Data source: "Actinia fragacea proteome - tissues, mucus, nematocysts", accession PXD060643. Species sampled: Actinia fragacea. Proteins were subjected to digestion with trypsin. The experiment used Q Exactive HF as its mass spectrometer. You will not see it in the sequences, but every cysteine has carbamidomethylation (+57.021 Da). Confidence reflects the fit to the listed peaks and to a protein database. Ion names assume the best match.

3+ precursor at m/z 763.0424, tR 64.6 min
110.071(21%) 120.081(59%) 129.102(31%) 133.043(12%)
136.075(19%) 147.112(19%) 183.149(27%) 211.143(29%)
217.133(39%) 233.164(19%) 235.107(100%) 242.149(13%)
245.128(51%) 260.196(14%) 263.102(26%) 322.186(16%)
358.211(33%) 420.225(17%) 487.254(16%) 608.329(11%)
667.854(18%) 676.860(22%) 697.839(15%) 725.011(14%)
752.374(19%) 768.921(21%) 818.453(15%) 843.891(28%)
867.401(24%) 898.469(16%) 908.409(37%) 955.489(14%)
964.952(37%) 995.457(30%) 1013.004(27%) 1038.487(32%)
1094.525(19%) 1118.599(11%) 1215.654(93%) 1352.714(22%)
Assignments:
- y10, 1118.60
- y11, 1215.65
- y11^2, 608.33
- y12, 1352.71
- y12^2, 676.86
- y14^2, 768.92
- y15^2, 818.45
- y16^2, 898.47
- y17^2, 955.49
- y18^2, 1013.00
- b2, 263.10
- y12-18^2, 667.85
- a2, 235.11
- internal AIH, 322.19
- imm(H), 110.07
- imm(F), 120.08
- imm(C(cam)), 133.04
Best hit: DFDNCVAIHPTSAEELVTLR, probability 90%
Mods: only the fixed ones
Elemental formula: C98H155N27O34S
Error: +4.5 ppm
Intensity explained: 46%
Cleavages seen: 8 of 19
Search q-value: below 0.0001
Probable second peptide in the scan: LPFIEYEGDKVQDANFCIK, charge 3, m/z 762.71; its peaks: y1 147.11, b2 211.14, y2 260.20, b3 358.21, y3 420.23, y6 752.37, y7 867.40, y8 995.46, y9 1094.53